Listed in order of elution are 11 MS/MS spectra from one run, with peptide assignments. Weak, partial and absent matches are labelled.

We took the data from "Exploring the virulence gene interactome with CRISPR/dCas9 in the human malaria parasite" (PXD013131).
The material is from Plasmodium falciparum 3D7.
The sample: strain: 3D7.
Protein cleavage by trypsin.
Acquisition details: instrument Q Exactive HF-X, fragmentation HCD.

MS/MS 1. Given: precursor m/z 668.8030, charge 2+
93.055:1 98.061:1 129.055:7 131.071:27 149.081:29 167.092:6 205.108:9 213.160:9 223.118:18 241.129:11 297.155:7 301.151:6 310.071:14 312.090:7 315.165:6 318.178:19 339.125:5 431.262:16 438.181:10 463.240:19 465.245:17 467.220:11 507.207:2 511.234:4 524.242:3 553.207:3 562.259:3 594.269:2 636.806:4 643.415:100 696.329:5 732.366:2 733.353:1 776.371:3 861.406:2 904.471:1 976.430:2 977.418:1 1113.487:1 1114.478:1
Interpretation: [Acetyl]-M[Oxidation]ENKEQNVMR [about even, 60%]
Peak assignments: 636.806 = precursor-CH4SO 2+; 776.371 = y6; 904.471 = y7

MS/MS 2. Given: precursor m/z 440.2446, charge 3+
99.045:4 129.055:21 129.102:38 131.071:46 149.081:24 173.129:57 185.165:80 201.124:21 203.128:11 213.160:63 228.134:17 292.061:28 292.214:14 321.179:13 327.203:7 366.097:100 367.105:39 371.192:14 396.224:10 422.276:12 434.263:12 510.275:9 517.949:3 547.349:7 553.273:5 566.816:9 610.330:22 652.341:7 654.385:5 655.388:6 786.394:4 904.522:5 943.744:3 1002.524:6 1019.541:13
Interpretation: VSLDNDKILSSK [highly likely, 90%]
Calculated monoisotopic mass: 1317.7140 Da
Peak assignments: 129.102 = y1-H2O; 321.179 = y3; 434.263 = y4; 510.275 = y9 2+; 547.349 = y5; 566.816 = y10 2+; 610.330 = y11 2+; 904.522 = y8; 1002.524 = y9-NH3; 1019.541 = y9

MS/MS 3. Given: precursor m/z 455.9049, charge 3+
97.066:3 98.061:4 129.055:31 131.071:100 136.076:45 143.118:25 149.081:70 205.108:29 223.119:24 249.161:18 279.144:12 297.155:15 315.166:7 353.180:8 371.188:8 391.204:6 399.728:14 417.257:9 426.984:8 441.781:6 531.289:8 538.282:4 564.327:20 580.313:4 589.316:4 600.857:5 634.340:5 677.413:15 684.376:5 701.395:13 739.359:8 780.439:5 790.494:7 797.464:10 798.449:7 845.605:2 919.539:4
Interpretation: STEEELLFNKR [highly likely, 90%]
Calculated monoisotopic mass: 1364.6936 Da
Peak assignments: 417.257 = y3; 564.327 = y4; 580.313 = y9-H2O 2+; 589.316 = y9 2+; 677.413 = y5; 790.494 = y6; 919.539 = y7

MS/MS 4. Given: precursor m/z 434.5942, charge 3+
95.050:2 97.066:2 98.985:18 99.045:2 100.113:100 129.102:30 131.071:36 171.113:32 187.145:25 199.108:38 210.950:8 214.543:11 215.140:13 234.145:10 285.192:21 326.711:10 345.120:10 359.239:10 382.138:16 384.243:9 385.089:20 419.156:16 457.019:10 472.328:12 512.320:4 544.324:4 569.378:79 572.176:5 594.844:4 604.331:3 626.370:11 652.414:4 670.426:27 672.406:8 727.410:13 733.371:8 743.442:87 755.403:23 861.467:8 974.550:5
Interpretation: LTLLKEQLESK [highly likely, 90%]
Calculated monoisotopic mass: 1300.7602 Da
Peak assignments: 129.102 = y1-H2O; 187.145 = a2; 215.140 = b2; 234.145 = y2; 544.324 = y9 2+; 594.844 = y10 2+; 604.331 = y5; 733.371 = y6; 861.467 = y7; 974.550 = y8

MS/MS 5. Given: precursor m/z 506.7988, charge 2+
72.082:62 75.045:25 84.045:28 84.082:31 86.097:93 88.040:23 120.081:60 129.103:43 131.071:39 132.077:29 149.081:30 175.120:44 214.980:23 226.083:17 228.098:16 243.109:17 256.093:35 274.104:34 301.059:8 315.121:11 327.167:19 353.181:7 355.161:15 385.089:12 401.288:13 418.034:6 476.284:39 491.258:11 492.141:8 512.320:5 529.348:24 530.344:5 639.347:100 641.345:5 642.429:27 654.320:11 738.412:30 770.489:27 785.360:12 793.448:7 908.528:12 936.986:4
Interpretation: NQQIQLLR [almost certain, 99%]
Calculated monoisotopic mass: 1011.5825 Da
Peak assignments: 84.045 = Imm-Q-NH3; 86.097 = Imm-L/I; 175.120 = y1; 226.083 = b2-NH3; 243.109 = b2; 401.288 = y3; 512.320 = y4-NH3; 529.348 = y4; 642.429 = y5; 770.489 = y6

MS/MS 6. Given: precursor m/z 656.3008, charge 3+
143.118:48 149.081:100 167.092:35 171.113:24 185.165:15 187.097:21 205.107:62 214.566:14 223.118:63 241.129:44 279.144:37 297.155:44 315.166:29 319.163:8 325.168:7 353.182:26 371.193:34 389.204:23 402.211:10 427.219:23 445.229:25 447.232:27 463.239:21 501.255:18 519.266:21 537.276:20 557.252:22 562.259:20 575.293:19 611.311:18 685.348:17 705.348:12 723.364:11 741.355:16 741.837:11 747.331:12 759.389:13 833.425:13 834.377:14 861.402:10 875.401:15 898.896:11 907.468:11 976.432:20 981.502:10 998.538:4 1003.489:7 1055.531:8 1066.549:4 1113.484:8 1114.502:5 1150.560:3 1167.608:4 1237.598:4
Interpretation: AVEWDESFKQNADQSGR [almost certain, 99%]
Calculated monoisotopic mass: 1965.8817 Da
Peak assignments: 143.118 = a2; 171.113 = b2; 447.232 = y4; 562.259 = y5; 747.331 = y7; 834.377 = y14 2+; 875.401 = y8; 898.896 = y15 2+; 1003.489 = y9; 1150.560 = y10; 1237.598 = y11

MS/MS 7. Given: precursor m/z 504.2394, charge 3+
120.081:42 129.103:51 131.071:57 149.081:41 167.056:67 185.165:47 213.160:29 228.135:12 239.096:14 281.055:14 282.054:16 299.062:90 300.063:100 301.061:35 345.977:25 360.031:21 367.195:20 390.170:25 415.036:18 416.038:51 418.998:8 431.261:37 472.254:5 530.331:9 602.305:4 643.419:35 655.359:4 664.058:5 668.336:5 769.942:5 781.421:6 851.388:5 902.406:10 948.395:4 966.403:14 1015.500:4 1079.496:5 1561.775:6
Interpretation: INGFLDMTM[Oxidation]THSK [more likely than not, 65%] or INGFLDM[Oxidation]TMTHSK [less likely, 25%]
Localization is not certain.
Peak assignments (first sequence): 120.081 = Imm-F; 129.103 = y1-H2O; 228.135 = b2; 472.254 = y4; 851.388 = y7; 902.406 = y8-CH4SO; 948.395 = y8-H2O; 966.403 = y8; 1015.500 = y9-CH4SO; 1079.496 = y9

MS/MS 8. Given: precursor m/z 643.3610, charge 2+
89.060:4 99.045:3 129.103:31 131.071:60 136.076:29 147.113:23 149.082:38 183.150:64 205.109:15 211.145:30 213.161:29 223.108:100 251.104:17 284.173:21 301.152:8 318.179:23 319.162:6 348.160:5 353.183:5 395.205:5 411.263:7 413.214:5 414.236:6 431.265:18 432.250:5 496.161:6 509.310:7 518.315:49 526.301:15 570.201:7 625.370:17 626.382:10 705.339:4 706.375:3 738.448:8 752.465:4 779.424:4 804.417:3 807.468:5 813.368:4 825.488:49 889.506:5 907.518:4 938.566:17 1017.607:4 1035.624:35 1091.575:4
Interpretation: SYPLSLVLEHK [almost certain, 99%]
Calculated monoisotopic mass: 1284.7078 Da
Peak assignments: 129.103 = y1-H2O; 136.076 = Imm-Y; 147.113 = y1; 183.150 = internal-PL-CO; 211.145 = internal-PL; 213.161 = internal-LV; 223.108 = a2; 251.104 = b2; 284.173 = y2; 348.160 = b3; 395.205 = y3-H2O; 411.263 = internal-PLSL; 413.214 = y3; 509.310 = y9-H2O 2+; 518.315 = y9 2+; 526.301 = y4; 625.370 = y5; 738.448 = y6; 807.468 = y7-H2O; 825.488 = y7; 938.566 = y8; 1017.607 = y9-H2O; 1035.624 = y9

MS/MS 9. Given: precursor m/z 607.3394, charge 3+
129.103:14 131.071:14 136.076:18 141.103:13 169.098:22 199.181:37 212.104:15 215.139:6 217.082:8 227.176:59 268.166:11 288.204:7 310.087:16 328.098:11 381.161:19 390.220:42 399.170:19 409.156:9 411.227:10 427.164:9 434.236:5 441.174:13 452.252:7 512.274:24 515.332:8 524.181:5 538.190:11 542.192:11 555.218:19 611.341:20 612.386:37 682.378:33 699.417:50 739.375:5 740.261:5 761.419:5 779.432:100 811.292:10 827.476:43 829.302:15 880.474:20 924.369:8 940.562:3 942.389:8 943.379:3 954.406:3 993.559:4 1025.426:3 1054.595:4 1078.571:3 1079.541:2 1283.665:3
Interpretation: ILVPNNDNIQSPNIIR [almost certain, 99%]
Calculated monoisotopic mass: 1818.9952 Da
Peak assignments: 199.181 = a2; 227.176 = b2; 288.204 = y2; 441.174 = internal-PNND; 515.332 = y4; 555.218 = internal-PNNDN; 612.386 = y5; 699.417 = y6; 739.375 = y13-NH3 2+; 827.476 = y7; 940.562 = y8; 1054.595 = y9; 1283.665 = y11

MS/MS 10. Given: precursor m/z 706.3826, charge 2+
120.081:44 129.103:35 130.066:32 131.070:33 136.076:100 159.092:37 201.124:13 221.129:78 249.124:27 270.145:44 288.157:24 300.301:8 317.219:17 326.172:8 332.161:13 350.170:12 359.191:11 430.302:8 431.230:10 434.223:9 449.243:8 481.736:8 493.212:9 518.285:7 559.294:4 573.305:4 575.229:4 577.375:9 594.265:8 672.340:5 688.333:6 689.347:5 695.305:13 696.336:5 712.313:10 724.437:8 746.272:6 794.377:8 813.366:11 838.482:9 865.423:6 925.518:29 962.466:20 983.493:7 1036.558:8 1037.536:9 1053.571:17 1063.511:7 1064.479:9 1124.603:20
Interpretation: SSLAQSNFFLGLK [almost certain, 99%]
Calculated monoisotopic mass: 1410.7507 Da
Peak assignments: 120.081 = Imm-F; 129.103 = y1-H2O; 270.145 = b3-H2O; 288.157 = b3; 317.219 = y3; 359.191 = b4; 430.302 = y4; 518.285 = y9-H2O 2+; 577.375 = y5; 688.333 = b7; 724.437 = y6; 838.482 = y7; 925.518 = y8; 1036.558 = y9-NH3; 1053.571 = y9; 1124.603 = y10

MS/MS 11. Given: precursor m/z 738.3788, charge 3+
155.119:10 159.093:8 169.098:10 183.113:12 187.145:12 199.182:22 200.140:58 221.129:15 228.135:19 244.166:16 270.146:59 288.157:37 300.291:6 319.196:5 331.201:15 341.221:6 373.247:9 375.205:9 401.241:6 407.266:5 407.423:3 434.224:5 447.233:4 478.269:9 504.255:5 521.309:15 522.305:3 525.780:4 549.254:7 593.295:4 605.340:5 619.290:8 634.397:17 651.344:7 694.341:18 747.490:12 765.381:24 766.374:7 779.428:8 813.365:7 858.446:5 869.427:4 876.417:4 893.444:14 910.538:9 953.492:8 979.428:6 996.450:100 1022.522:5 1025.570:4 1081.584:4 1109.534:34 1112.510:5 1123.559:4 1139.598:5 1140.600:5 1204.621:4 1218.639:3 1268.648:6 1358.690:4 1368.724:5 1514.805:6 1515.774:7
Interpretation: NIDNNKFVENDYIINFIK [almost certain, 99%]
Calculated monoisotopic mass: 2212.1164 Da
Peak assignments: 200.140 = a2; 228.135 = b2; 341.221 = internal-IIN; 375.205 = internal-INF; 407.266 = y3; 504.255 = internal-NNKF; 521.309 = y4; 634.397 = y5; 747.490 = y6; 910.538 = y7; 1025.570 = y8; 1139.598 = y9; 1140.600 = y9 isotope; 1268.648 = y10; 1514.805 = y12